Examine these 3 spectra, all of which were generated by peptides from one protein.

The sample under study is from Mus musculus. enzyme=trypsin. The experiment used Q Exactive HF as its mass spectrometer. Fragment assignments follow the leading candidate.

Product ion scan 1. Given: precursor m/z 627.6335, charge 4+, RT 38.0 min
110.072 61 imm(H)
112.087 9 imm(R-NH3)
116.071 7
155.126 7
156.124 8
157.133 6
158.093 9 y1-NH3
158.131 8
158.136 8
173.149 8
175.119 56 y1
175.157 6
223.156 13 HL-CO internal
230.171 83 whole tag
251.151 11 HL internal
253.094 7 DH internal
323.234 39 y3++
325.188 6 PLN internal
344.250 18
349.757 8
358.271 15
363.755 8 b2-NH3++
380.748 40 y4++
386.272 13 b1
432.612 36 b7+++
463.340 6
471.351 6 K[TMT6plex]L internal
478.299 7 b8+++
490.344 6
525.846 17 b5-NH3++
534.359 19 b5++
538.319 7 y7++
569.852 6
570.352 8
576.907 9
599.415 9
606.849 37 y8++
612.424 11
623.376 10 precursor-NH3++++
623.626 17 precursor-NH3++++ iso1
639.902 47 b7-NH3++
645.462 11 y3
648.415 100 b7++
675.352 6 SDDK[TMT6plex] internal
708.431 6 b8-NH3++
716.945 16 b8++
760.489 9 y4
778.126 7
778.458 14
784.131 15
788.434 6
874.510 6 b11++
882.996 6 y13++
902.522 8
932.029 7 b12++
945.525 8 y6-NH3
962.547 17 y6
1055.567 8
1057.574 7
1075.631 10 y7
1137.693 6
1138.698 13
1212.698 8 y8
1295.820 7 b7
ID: [TMT6plex]-RK[TMT6plex]PLNIDHLSDDK[TMT6plex]LR
Reliability: high
Lower-ranked matches: none

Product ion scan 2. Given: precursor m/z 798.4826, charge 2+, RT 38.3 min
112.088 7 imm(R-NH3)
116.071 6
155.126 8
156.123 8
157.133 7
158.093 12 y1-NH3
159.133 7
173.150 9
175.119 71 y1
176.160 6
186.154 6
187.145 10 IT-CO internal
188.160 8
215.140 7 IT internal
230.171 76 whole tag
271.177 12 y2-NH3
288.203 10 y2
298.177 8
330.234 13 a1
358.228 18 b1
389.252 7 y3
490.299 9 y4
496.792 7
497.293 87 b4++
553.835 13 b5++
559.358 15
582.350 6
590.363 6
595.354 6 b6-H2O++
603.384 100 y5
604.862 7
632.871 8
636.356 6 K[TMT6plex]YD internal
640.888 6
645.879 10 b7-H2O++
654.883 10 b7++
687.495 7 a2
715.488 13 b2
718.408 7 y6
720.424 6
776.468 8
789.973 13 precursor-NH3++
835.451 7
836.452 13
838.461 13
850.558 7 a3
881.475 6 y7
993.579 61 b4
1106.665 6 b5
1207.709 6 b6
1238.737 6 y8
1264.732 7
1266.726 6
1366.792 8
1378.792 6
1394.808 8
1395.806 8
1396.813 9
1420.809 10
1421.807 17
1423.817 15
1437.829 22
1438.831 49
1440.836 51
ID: [TMT6plex]-QK[TMT6plex]YDITTLR
Reliability: high
Lower-ranked matches: none

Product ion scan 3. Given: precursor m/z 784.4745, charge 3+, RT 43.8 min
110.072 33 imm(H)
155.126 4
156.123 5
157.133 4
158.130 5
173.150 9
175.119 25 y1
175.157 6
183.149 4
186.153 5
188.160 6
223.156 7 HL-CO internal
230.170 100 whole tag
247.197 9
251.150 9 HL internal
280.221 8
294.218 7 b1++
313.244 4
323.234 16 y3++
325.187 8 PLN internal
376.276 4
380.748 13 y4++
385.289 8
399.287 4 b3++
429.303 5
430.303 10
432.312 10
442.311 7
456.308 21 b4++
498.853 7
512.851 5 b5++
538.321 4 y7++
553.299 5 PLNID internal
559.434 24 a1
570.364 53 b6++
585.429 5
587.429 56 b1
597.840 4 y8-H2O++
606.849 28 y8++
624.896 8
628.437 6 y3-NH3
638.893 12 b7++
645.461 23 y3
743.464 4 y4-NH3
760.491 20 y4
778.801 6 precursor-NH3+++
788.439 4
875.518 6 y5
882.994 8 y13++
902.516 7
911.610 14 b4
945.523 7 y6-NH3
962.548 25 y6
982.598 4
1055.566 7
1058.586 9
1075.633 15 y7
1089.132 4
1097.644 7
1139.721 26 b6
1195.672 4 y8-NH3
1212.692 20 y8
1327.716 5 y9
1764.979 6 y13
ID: [TMT6plex]-K[TMT6plex]PLNIDHLSDDK[TMT6plex]LR
Reliability: high
Lower-ranked matches: none

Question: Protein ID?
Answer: Troponin T, fast skeletal muscle (Tnnt3, Q9QZ47).

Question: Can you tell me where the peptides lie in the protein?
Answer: RKPLNIDHLSDDKLR (197-211), KPLNIDHLSDDKLR (198-211), QKYDITTLR (238-246).

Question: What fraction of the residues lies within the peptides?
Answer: They account for 24 of the protein's 272 residues (9%).